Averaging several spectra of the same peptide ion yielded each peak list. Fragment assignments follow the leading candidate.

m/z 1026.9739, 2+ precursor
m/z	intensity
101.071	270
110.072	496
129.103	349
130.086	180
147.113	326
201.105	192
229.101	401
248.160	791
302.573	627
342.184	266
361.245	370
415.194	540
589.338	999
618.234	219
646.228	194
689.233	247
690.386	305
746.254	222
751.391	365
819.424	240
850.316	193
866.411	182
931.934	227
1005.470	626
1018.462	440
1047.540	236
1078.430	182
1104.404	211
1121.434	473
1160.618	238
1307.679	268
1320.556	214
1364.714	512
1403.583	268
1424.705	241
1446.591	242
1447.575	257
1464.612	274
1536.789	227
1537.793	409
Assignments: 110.072 is immonium H, 129.103 is y1-H2O, 130.086 is y1-NH3, 147.113 is y1, 201.105 is int PM-CO, 229.101 is int PM, 248.160 is y2, 342.184 is int PML, 361.245 is y3, 589.338 is y5, 689.233 is b5, 690.386 is y6, 746.254 is b6, 751.391 is y13(2+), 819.424 is y7, 866.411 is y15(2+), 1018.462 is p-NH3(2+), 1047.540 is y9, 1121.434 is b9, 1160.618 is y10, 1364.714 is y12, 1446.591 is b12-H2O, 1447.575 is b12-H2O M+1, 1464.612 is b12
Likeliest peptide: FM(+43.01)DDHGFLDIETPMLTK
Certainty: 99%
Mods: carbamylation on M2
Molecular formula: C91H137N21O29S2
Calculated monoisotopic mass: 2051.9332 Da
Organism: Escherichia coli

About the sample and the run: Sample organism: Escherichia coli. The technique used to fragment the peptides was HCD.